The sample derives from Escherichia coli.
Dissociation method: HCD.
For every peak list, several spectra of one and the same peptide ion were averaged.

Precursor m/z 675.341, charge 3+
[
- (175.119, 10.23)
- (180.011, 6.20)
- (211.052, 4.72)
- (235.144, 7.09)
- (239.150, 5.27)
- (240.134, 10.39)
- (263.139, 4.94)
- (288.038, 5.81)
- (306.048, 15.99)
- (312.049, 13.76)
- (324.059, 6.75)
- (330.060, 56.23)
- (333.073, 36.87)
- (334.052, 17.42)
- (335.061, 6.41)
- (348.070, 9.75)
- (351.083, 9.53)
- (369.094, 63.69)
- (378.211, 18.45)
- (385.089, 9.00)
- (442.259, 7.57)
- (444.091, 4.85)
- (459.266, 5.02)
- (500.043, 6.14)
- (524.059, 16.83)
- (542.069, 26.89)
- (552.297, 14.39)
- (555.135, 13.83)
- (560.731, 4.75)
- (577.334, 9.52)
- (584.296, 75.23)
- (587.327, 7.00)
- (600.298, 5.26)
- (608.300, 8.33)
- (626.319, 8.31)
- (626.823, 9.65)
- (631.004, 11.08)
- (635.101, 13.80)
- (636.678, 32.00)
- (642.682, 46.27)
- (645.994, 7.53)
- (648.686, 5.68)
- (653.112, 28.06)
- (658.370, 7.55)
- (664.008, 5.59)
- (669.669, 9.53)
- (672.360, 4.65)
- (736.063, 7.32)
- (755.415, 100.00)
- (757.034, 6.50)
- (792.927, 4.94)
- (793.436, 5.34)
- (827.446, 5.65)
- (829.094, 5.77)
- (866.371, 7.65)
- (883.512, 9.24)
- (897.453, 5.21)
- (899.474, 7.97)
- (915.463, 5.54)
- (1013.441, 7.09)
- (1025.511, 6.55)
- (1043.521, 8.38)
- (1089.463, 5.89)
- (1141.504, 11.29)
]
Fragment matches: y1 at 175.119, y7^2 at 378.211, y8^2 at 442.259, y4 at 459.266, y5 at 587.327, precursor-H3PO4^3 at 642.682, y6 at 658.370, precursor-NH3^3 at 669.669, y12^2 at 672.360, y7 at 755.415, y14^2 at 792.927, y14^2 13C at 793.436, y15-H3PO4^2 at 827.446, b8 at 866.371, y8 at 883.512, y17-H3PO4^2 at 899.474, b9-H3PO4 at 915.463, b9 at 1013.441, b10-H3PO4 at 1043.521, b10 at 1141.504
Proposed sequence: KGSS[Phospho]LQQGFQKPAQAVNR
Confidence in the match: favoured
Other possibilities: KGS[Phospho]SLQQGFQKPAQAVNR - outside chance
Localization is not certain.
From protein: Translation initiation factor IF-2 (infB, P0A705) | Location: 291-308 | Taxon: Escherichia coli